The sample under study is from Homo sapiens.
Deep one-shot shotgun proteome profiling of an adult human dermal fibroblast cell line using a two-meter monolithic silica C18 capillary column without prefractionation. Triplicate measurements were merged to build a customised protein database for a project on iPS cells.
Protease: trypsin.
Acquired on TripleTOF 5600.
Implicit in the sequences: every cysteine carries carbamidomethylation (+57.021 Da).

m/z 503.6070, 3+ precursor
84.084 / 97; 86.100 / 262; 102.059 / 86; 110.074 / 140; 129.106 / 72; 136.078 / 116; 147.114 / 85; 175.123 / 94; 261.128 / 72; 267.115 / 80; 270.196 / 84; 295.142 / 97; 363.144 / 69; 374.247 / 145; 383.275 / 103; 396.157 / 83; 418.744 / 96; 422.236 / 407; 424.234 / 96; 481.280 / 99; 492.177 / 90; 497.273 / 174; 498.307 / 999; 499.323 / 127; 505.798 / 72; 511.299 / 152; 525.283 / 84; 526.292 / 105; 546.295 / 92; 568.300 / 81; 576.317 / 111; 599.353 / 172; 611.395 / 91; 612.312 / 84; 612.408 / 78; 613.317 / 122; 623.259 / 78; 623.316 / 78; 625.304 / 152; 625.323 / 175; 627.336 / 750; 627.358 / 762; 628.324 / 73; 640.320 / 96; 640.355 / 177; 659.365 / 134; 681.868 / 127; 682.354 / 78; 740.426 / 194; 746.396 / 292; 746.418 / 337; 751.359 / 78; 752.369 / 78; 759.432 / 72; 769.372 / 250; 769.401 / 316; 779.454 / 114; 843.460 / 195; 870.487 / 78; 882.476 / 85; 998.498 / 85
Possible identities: {"RILDEIEEHNIK": "99%"}
Calculated mass: 1507.7995 Da
Error: -0.2 ppm
Explained intensity: 38%
Protein match: Septin-2 (SEPTIN2, Q15019)
Residues: 198-209
Taxon: Homo sapiens
Neutral mass: 1507.799 Da
Residues the ladder does not order: R1-I2
Interpreted peaks: 147.114: y1, 511.299: y4, 769.372: y6, 882.476: y7, 270.196: b2, 383.275: b3, 498.307: b4, 627.336: b5, 740.426: b6, 998.498: b8, 568.300: b9^2, 625.304: b10^2, 681.868: b11^2, 623.316: y5-NH3, 751.359: y6-H2O, 752.369: y6-NH3, 481.280: b4-NH3, 599.353: a5, 110.074: immonium H